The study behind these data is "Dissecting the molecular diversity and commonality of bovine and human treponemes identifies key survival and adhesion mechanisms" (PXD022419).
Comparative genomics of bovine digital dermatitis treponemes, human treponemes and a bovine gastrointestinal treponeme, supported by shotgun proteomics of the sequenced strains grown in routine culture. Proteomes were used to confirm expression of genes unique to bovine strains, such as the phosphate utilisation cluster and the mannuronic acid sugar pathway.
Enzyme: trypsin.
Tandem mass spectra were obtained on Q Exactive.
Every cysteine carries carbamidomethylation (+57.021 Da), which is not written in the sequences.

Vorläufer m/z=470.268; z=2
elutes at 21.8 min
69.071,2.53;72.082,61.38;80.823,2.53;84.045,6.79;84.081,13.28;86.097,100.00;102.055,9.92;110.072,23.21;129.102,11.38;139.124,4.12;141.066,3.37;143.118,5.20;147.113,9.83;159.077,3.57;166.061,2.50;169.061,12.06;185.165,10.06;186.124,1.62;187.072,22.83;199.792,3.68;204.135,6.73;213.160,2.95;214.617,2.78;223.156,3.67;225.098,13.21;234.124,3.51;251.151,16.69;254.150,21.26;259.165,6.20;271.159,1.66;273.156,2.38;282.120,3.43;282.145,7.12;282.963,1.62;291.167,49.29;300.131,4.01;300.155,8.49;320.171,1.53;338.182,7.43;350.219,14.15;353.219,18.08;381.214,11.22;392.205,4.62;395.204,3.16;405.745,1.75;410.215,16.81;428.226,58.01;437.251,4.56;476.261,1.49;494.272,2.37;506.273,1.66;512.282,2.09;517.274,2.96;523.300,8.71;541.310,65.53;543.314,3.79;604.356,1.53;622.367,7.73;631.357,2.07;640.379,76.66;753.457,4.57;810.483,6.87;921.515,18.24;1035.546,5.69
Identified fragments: [(147.113, "y1"), (204.135, "y2"), (291.167, "y3"), (428.226, "y4"), (214.617, "y4^2"), (541.310, "y5"), (271.159, "y5^2"), (640.379, "y6"), (753.457, "y7"), (810.483, "y8"), (405.745, "y8^2"), (187.072, "b2"), (300.155, "b3"), (129.102, "y1-H2O"), (186.124, "y2-H2O"), (273.156, "y3-H2O"), (410.215, "y4-H2O"), (523.300, "y5-H2O"), (622.367, "y6-H2O"), (169.061, "b2-H2O"), (282.145, "b3-H2O"), (381.214, "b4-H2O"), (631.357, "b6-H2O"), (102.055, "a1"), (159.077, "a2"), (185.165, "IV-CO internal"), (213.160, "IV internal"), (223.156, "LH-CO internal"), (225.098, "HS internal"), (251.151, "LH internal"), (282.120, "HSG internal"), (320.171, "LHS-H2O internal"), (338.182, "LHS internal"), (350.219, "VLH internal"), (395.204, "LHSG internal"), (437.251, "VLHS internal"), (72.082, "immonium V"), (84.045, "immonium E-H2O"), (84.081, "immonium K-NH3"), (86.097, "immonium L/I"), (110.072, "immonium H")]
Likeliest peptide: EGIVLHSGK
Reliability: confident, 99%
Theoretical neutral mass: 938.5185 Da
Share of listed intensity explained: 85%
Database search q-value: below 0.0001